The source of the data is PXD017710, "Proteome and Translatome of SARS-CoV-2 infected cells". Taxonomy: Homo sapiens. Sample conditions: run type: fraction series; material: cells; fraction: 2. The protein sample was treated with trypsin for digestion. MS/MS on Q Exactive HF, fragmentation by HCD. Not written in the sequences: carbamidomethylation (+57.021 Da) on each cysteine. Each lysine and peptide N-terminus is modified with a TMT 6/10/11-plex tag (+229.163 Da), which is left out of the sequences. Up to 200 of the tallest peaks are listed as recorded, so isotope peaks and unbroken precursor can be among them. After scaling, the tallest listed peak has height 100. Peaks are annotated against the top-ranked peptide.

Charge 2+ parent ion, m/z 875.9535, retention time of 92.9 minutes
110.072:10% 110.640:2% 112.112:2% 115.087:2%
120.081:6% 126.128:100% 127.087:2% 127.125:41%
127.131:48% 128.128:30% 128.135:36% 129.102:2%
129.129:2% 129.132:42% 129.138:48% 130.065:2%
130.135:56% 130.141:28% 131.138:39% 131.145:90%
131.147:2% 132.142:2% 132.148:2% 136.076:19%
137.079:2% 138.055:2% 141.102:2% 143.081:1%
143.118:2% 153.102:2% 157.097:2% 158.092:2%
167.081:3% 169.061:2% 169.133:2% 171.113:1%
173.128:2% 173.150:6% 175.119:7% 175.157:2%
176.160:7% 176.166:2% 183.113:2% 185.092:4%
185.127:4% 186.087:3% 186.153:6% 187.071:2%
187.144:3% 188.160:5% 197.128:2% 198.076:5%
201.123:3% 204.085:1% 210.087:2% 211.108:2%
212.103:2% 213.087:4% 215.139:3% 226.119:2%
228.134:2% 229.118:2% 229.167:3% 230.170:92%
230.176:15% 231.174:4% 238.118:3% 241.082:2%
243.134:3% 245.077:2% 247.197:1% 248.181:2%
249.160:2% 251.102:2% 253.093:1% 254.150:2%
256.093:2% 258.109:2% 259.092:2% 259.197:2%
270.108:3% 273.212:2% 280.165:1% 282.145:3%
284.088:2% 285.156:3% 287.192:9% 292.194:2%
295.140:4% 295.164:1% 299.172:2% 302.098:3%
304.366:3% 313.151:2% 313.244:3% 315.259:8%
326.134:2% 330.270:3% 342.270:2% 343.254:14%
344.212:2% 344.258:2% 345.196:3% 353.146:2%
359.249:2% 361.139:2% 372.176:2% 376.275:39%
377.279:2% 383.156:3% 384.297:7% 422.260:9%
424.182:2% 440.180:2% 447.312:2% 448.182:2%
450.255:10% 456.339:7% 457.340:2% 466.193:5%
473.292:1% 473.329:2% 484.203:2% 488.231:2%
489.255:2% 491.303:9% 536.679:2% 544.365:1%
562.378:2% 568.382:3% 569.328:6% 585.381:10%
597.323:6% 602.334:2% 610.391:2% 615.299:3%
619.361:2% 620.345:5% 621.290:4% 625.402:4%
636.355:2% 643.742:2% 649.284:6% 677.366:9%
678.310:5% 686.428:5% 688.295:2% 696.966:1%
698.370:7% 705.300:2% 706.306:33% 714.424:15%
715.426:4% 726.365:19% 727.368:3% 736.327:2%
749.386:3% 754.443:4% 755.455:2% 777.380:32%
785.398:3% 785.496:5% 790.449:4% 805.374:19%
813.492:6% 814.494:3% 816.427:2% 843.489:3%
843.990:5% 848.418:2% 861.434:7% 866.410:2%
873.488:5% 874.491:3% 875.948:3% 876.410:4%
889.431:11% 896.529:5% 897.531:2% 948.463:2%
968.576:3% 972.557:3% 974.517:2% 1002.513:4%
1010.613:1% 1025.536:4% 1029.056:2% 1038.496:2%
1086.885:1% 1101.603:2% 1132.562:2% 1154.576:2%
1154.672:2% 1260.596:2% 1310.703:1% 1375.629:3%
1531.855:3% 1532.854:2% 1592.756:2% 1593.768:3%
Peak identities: 376.275 -> y1+, 491.303 -> y2+, 620.345 -> y3+, 749.386 -> y4+, 1025.536 -> y6+, 1154.576 -> y7+, 287.192 -> b1+, 450.255 -> b2+, 597.323 -> b3+, 726.365 -> b4+, 889.431 -> b5+, 1002.513 -> b6+, 1260.596 -> b8+, 1375.629 -> b9+, 359.249 -> y1-NH3+, 473.292 -> y2-H2O+, 602.334 -> y3-H2O+, 259.197 -> a1+, 422.260 -> a2+, 569.328 -> a3+, 698.370 -> a4+, 861.434 -> a5+, 974.517 -> a6+, 875.948 -> p++, 372.176 -> int(IEE), 440.180 -> int(YFE), 120.081 -> immonium F, 136.076 -> immonium Y, 230.170 -> intact tag, 126.128 -> tag reporter, 127.125 -> tag reporter, 127.131 -> tag reporter, 128.128 -> tag reporter, 128.135 -> tag reporter, 129.129 -> tag reporter, 129.132 -> tag reporter, 129.138 -> tag reporter, 130.135 -> tag reporter, 130.141 -> tag reporter, 131.138 -> tag reporter, 131.145 -> tag reporter, 131.147 -> tag reporter, 132.142 -> tag reporter iso1, 132.148 -> tag reporter iso1, 137.079 -> immonium Y iso1, 231.174 -> intact tag iso1, 377.279 -> y1+ iso1, 727.368 -> b4+ iso1
Proposed sequence: GYFEYIEEN[+0.9840]K
Confidence: very high, 99%
Also possible: none close
Modifications: deamidation on N9 | Monoisotopic mass: 1749.8867 Da | Bonds covered: 9 of 9 | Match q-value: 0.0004 | Protein match: Heterogeneous nuclear ribonucleoprotein U (HNRNPU, Q00839) | Location: 256-265 | Taxon: Homo sapiens | Measured neutral mass: 1749.892 Da | Residues the ladder does not order: none